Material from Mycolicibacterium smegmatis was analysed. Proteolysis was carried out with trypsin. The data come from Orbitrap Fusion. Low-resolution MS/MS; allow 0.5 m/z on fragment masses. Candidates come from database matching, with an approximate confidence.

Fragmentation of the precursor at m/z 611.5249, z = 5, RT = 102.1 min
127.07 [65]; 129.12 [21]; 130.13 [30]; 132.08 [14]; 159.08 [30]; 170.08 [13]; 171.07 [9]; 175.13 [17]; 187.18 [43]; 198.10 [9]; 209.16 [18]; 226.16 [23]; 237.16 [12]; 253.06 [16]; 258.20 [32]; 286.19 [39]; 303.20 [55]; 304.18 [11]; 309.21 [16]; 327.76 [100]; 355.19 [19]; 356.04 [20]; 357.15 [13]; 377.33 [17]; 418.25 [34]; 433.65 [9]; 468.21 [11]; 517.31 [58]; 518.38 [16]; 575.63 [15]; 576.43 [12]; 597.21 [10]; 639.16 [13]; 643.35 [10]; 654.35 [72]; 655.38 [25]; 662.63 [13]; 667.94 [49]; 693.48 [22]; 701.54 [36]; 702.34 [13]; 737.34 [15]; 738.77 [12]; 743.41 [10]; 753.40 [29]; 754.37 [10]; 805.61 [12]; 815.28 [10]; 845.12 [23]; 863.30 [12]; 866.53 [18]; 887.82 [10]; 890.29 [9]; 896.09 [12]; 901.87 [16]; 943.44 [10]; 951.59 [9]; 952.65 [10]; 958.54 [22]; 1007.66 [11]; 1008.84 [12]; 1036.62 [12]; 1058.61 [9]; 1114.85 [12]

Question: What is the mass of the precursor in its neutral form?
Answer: That works out to 3052.588 Da: (m/z − 1.00728) × 5.

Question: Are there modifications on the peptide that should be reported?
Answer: Modifications to report: none.

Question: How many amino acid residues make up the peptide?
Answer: It contains 27 residues.

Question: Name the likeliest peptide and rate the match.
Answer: VWTPQTIKDFIDHAHDLGLLVHVDGAR 0.99

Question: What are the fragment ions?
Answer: 159.08 is imm. W; 175.13 is y1; 258.20 is a2; 286.19 is b2; 303.20 is y3; 327.76 is y6++; 377.33 is y7++; 418.25 is y4; 468.21 is y13+++; 517.31 is y5; 518.38 is y5 M+1; 575.63 is y11++ or y16+++; 654.35 is y6; 655.38 is y6 M+1; 662.63 is y18+++; 701.54 is y13++; 753.40 is y7; 754.37 is y7 M+1; 805.61 is y15++; 863.30 is y16++; 866.53 is y8; 1036.62 is y10; 1114.85 is y20++

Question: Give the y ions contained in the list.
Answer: y1, y3, y4, y5, y6, y7, y8, y10, y13, y15, y16, y18 and y20.

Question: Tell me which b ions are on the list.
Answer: b2.

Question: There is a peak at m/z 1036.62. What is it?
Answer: Ion: y10. m/z: 1036.62. Corresponds to the last 10 residues (GLLVHVDGAR), charge 1+.

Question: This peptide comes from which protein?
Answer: L-threonine aldolase (MSMEI_4344, I7GDH3), residues 152 to 178 (shared; other genes: 1).